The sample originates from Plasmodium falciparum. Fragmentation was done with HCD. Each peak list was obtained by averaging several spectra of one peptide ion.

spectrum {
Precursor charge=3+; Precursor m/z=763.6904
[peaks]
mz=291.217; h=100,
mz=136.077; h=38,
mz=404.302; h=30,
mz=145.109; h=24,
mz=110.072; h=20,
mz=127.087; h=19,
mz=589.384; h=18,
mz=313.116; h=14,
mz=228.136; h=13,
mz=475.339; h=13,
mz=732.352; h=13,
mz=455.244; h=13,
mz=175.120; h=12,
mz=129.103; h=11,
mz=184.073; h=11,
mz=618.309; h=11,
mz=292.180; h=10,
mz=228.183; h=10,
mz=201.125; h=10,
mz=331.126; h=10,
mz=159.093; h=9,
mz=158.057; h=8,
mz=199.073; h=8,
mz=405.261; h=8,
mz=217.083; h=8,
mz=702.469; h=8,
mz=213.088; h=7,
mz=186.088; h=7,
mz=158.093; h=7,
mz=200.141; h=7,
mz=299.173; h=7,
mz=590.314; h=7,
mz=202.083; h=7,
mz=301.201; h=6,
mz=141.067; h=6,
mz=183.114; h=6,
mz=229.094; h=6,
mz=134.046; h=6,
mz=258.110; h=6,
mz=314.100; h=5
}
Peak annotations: 136.077: imm. Y, 145.109: tag ion, 158.093: int(NA-CO), 186.088: int(NA), 199.073: int(TD-H2O), 200.141: int(IN-CO), 217.083: int(TD), 228.136: int(IN), 291.217: y1, 292.180: b1, 299.173: int(INA), 313.116: int(NTD-H2O), 331.126: int(NTD), 404.302: y2, 455.244: b2, 475.339: y3, 589.384: y4, 590.314: a3, 618.309: b3, 702.469: y5, 732.352: b4
Top candidate: (itraq4)-FYYNTDDDT(ph)DIINAIK(itraq4)
Probability correct: 0.50
Other contenders: (itraq4)-FYYNT(ph)DDDTDIINAIK(itraq4), 0.45